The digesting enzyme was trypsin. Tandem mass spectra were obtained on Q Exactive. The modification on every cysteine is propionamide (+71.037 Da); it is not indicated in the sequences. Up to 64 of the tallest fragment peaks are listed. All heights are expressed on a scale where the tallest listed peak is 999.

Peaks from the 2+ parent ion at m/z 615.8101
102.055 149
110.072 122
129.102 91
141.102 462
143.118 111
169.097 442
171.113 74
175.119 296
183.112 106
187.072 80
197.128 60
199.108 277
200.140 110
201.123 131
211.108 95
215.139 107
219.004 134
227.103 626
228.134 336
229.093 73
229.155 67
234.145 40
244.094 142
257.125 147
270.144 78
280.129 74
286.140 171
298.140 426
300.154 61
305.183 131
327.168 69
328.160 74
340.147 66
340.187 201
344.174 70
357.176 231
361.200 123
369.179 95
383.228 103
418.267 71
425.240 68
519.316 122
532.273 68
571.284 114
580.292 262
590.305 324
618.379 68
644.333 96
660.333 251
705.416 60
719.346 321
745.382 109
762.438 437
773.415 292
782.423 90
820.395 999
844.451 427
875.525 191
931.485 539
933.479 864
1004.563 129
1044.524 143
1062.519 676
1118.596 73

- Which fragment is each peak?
  175.119 [y1 +R], 361.200 [y2 +W], 590.305 [y4 +TQ], 719.346 [y5 +E], 820.395 [y6 +T], 933.479 [y7 +L], 1062.519 [y8 +E], 580.292 [y9(2+) +P], 169.097 [b2 +AP], 298.140 [b3 +E], 344.174 [y2-17], 571.284 [y9-18(2+)], 280.129 [b3-18], 141.102 [a2], 270.144 [a3], 197.128 [LT-18 internal], 199.108 [PE-28 internal], 215.139 [LT internal], 227.103 [PE internal], 340.187 [PEL internal], 102.055 [imm. E]

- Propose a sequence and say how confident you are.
  1) APELTETQWR 99%
Looks chimeric with: INELGSVTIASK, 2+, precursor 616.35. Ions: 228.134 [b2], 234.145 [y2], 305.183 [y3], 357.176 [b3], 418.267 [y4], 519.316 [y5], 618.379 [y6], 705.416 [y7], 762.438 [y8], 875.525 [y9], 1004.563 [y10]